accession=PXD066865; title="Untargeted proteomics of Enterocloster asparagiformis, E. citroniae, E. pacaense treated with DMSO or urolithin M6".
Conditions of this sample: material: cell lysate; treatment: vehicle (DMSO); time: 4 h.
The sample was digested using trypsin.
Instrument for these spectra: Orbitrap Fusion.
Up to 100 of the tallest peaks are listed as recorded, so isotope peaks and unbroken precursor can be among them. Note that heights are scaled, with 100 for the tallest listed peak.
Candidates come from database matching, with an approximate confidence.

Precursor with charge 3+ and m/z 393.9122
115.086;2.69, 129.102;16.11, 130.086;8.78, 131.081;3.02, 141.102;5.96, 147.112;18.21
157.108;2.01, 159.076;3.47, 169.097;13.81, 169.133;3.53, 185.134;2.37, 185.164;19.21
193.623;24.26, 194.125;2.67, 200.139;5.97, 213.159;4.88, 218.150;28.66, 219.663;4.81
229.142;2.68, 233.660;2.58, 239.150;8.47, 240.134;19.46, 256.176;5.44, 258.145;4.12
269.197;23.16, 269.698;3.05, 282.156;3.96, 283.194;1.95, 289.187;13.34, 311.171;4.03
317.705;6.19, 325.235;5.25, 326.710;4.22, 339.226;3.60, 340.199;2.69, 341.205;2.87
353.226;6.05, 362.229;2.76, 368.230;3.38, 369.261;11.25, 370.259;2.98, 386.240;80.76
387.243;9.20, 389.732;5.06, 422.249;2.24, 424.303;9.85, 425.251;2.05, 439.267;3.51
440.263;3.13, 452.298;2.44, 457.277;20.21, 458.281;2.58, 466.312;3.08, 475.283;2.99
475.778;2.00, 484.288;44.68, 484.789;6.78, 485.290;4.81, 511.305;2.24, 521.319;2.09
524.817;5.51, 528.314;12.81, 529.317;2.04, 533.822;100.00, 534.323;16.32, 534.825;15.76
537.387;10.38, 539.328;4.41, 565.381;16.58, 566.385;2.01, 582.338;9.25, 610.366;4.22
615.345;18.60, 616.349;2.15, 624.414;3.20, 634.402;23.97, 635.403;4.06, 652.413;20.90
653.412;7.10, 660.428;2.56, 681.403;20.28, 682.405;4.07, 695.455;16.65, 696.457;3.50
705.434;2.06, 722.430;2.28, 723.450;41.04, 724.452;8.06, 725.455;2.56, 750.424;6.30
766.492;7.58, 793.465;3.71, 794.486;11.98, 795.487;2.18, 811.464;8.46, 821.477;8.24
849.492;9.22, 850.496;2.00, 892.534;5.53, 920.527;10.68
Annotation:
  129.102 y1-H2O
  130.086 y1-NH3
  131.081 internal SA-CO
  141.102 internal AP-CO
  147.112 y1
  159.076 internal SA
  169.097 internal AP
  185.134 b3++
  185.164 a2
  193.623 y4++
  194.125 y4++ iso1
  200.139 y2-H2O
  213.159 b2
  218.150 y2
  229.142 y5++
  233.660 b4++
  240.134 internal AAP
  256.176 internal VR
  258.145 internal VSA
  283.194 b5++
  289.187 y3
  311.171 internal AAPA
  317.705 b6-H2O++
  326.710 b6++
  353.226 b7-H2O++
  362.229 b7++
  368.230 y4-H2O
  369.261 b3
  386.240 y4
  387.243 y4 iso1
  440.263 internal RPVS
  452.298 internal VRPV
  457.277 y5
  458.281 y5 iso1
  466.312 b4
  475.283 y10-H2O++
  475.778 y10-NH3++
  484.288 y10++
  484.789 y10++ iso1
  485.290 y10++ iso2
  524.817 y11-H2O++
  528.314 y6
  529.317 y6 iso1
  533.822 y11++
  534.323 y11++ iso1
  534.825 y11++ iso2
  537.387 a5
  565.381 b5
  566.385 b5 iso1
  615.345 y7
  616.349 y7 iso1
  624.414 a6
  634.402 b6-H2O
  635.403 b6-H2O iso1
  652.413 b6
  653.412 b6 iso1
  695.455 a7
  696.457 a7 iso1
  705.434 b7-H2O
  723.450 b7
  724.452 b7 iso1
  725.455 b7 iso2
  766.492 a8
  794.486 b8
  795.487 b8 iso1
  811.464 y9
Proposed peptide: IVRPVSAAPAAK
Confidence in the match: 99%
Formula: C53H94N16O14 | Theoretical neutral mass: 1178.7135 Da | Precursor error: +1.0 ppm | Cleavages seen: 11 of 11 | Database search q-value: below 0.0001